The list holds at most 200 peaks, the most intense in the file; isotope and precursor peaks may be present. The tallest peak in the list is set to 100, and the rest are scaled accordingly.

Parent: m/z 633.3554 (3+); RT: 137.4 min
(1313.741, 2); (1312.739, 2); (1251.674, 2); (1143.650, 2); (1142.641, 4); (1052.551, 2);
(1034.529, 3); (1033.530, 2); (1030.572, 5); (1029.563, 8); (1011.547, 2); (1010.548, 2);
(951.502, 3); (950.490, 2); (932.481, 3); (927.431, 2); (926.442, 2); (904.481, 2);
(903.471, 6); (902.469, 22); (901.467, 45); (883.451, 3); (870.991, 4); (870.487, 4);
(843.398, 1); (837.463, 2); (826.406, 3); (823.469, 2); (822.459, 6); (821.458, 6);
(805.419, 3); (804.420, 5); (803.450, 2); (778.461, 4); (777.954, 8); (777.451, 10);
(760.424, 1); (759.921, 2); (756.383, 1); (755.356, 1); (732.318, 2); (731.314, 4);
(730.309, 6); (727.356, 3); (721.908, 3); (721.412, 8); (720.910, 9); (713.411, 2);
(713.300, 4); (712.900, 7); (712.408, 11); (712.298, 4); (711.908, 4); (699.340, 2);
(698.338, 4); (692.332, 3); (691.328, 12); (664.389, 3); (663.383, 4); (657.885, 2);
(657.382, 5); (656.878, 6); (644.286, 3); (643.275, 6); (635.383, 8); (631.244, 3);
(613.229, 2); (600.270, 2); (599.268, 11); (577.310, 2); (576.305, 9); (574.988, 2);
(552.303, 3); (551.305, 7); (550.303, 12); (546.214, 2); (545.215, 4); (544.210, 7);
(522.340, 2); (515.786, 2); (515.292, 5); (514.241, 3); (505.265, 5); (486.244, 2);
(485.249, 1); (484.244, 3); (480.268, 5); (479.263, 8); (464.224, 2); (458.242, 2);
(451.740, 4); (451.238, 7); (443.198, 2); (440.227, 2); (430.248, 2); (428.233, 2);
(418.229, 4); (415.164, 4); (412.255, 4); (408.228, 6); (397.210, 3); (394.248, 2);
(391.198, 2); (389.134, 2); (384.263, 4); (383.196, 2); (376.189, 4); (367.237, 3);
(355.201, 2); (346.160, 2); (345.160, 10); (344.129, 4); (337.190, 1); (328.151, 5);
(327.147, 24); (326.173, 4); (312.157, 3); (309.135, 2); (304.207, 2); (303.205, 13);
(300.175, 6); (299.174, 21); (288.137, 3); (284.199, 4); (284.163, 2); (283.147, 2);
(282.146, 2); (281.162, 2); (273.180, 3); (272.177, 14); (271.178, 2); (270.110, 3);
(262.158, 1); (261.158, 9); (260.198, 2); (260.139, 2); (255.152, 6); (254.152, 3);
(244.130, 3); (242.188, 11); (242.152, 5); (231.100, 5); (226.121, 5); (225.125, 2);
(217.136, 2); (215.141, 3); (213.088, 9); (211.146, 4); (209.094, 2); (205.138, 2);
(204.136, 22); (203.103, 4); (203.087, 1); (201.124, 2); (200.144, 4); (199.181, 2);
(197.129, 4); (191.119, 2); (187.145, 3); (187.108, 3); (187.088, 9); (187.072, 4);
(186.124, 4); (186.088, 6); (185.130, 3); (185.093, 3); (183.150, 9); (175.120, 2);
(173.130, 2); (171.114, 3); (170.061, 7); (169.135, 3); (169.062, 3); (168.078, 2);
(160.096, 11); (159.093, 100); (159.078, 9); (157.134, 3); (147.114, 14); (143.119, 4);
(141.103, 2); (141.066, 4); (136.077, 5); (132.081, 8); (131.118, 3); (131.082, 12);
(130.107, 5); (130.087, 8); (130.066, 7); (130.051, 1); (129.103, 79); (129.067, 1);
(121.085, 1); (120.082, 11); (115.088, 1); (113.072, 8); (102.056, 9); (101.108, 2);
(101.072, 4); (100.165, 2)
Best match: GTWLQGLLKPIDASDVGK (99%)
Modifications: none; Elemental formula: C86H140N22O26; Backbone bonds with an ion: 15 of 17; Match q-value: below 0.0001; Taxon: Candida albicans; Neutral mass: 1897.044 Da
Ions assigned:
y1	147.114
y2	204.136
y3	303.205
y4	418.229
y5	505.265
y6	576.305
y7	691.328
y8	804.420
y9	901.467
y9 2+	451.238
y10	1029.563
y10 2+	515.292
y11	1142.641
y13	1312.739
y13 2+	656.878
y14 2+	720.910
y15 2+	777.451
y16 2+	870.487
b2	159.078
b3	345.160
b4	458.242
y1-H2O	129.103
y1-NH3	130.087
y2-H2O	186.124
y2-NH3	187.108
y5-H2O 2+	244.130
y9-H2O	883.451
y10-H2O	1011.547
y14-H2O 2+	711.908
y14-NH3 2+	712.408
b2-H2O	141.066
b3-H2O	327.147
b4-H2O	440.227
a2	131.082
a4	430.248
int GL-CO	143.119
int GL	171.114
int PI-CO	183.150
int QG	186.088
int DA	187.072
int PI	211.146
int LQ	242.152
int LK	242.188
int TW-CO	260.139
int WL-CO	272.177
int GLL	284.199
int TW	288.137
int LQG	299.174
int WL	300.175
int PID	326.173
int DASD	389.134
int PIDA	397.210
int LQGL	412.255
int WLQ	428.233
int PIDAS	484.244
int PIDASD	599.268
Imm-Q	101.072
Imm-K	101.108
Imm-W	159.093
Imm-W 13C	160.096
y2 13C	205.138
int WL-CO 13C	273.180
y3 13C	304.207
b3-H2O 13C	328.151
b3 13C	346.160
y9 2+ 13C	451.740
int PIDAS 13C	485.249
y6 13C	577.310
int PIDASD 13C	600.270
y13 2+ 13C	657.382
y13 2+ 13C2	657.885
y7 13C	692.332
y14 2+ 13C	721.412
y14 2+ 13C2	721.908
y15 2+ 13C	777.954
y15 2+ 13C2	778.461
y8 13C	805.419
y16 2+ 13C	870.991
y9 13C	902.469
y9 13C2	903.471
y9 13C3	904.481
y10 13C	1030.572
y11 13C	1143.650
y13 13C	1313.741
Another precursor seems to contribute: VPDMAESITEGTLAAFNK [z=3] - b2 197.129, y2 261.158, b3 312.157, y3 408.228, b4 443.198, y4 479.263, y5 550.303, y6 663.383, b7 730.309, y8 821.458, b8 843.398

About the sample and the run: Biological source: Candida albicans. Conditions of this sample: material: isolated mitochondria; extract: FASP trypsin digest. The proteins underwent trypsin digestion. The instrument was LTQ Orbitrap Elite, and the fragmentation method was HCD.